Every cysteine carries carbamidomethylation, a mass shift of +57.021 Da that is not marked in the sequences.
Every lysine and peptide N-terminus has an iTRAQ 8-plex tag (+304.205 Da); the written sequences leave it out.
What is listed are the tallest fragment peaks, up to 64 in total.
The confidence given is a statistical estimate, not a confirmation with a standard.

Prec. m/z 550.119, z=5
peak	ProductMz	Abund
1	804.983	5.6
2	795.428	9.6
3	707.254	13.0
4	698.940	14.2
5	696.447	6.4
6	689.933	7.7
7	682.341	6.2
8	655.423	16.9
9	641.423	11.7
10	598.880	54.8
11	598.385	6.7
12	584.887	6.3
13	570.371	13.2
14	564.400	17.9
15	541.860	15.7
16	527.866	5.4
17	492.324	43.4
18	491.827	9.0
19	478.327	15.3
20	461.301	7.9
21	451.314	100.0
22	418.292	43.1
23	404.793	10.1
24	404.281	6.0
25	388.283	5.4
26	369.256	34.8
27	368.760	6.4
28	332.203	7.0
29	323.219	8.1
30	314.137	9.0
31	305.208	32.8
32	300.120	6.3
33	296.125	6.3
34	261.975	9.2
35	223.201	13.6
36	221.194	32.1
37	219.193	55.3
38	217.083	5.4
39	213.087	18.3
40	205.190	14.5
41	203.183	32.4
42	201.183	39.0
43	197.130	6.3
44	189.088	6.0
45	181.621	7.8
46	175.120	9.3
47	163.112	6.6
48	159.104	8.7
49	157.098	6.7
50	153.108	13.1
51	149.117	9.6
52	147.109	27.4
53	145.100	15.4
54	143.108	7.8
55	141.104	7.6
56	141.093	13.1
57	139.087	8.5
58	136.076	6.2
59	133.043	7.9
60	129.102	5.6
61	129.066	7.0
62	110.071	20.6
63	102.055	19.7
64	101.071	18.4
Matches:
1. KVFVGGLSPDTSEEQIK: 99%
Elemental formula: C102[13C]21H204N29[15N]3O37; Calculated mass: 2745.5681 Da; Intensity explained: 35%; Backbone bonds with an ion: 10 of 16; Protein's organism: Capra hircus
Peak assignments: Q immonium at 101.071, E immonium at 102.055, b1++ at 369.256, y1+ at 451.314, b3++ at 492.324, b4++ at 541.860, y2+ at 564.400, b5++ at 570.371, b6++ at 598.880, b7++ at 655.423, b8-H2O++ at 689.933, b8++ at 698.940, b10++ at 804.983

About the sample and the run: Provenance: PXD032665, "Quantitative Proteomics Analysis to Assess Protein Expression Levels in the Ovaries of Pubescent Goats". The specimen is from Capra hircus. Sample conditions: strain: Anhui white goat; material: ovary; itraq mix: prepubertal and pubertal ovaries. The sample was digested using trypsin. Mass spectrometer: Q Exactive HF.